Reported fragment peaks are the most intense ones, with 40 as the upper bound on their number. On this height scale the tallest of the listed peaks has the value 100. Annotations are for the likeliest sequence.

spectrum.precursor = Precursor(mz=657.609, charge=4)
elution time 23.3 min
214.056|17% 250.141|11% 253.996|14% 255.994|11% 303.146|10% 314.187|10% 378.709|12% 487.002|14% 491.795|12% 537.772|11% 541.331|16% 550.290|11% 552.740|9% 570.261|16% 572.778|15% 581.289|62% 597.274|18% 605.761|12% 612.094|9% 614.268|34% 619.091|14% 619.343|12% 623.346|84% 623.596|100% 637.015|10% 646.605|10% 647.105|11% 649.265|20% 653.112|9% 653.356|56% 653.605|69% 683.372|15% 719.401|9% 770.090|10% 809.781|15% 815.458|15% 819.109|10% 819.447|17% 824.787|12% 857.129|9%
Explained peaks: {"y2": 303.146, "y5": 719.401, "b4^2": 250.141, "b5^2": 314.187, "b6^2": 378.709, "b8^2": 491.795, "b9^2": 541.331, "b17^3": 637.015, "b21^3": 824.787, "precursor-18^4": 653.112, "precursor-17^4": 653.356, "precursor-17^4 M+1": 653.605}
Proposed peptide: RRGEKELLVPRSSTSPDRIFFH (confidence 90%)
Modified residues: none
Elemental formula: C116H187N37O33
Calculated monoisotopic mass: 2626.4092 Da
Backbone bonds with an ion: 8 of 21
Order not shown by the fragments: R1-E4, P10-D17, R18-F20

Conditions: The analysed material came from Homo sapiens. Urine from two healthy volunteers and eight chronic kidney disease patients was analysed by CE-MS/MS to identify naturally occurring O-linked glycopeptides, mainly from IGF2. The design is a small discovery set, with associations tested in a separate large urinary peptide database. Note that the peptides were measured with no protease digestion.